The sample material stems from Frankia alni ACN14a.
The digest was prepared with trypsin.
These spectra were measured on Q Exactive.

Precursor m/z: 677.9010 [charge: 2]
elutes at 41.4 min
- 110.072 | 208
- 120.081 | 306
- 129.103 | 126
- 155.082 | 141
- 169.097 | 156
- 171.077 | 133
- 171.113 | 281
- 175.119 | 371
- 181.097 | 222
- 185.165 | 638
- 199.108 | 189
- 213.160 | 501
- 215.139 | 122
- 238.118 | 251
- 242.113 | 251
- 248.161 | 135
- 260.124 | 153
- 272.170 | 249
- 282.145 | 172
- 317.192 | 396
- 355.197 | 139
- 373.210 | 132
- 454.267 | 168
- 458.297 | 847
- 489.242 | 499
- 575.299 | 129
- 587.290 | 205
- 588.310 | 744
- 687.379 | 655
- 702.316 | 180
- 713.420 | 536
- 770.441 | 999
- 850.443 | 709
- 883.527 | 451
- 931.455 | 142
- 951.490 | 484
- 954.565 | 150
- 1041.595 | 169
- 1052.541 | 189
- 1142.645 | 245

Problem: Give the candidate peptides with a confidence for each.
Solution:
1. VLTSALGPSAPLTK | 0.99

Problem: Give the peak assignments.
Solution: 248.161: y2, 458.297: y4, 713.420: y7, 770.441: y8, 883.527: y9, 954.565: y10, 1041.595: y11, 1142.645: y12, 213.160: b2, 129.103: y1-H2O, 454.267: b5-H2O, 185.165: a2, 242.113: int(GPS), 260.124: int(TSA), 355.197: int(LGPS), 373.210: int(LTSA)
Another precursor seems to contribute: FGPTTYVVGDAAR/2 at m/z 677.34, with 175.119: y1, 317.192: y3, 489.242: y5, 588.310: y6, 687.379: y7, 850.443: y8, 951.490: y9, 1052.541: y10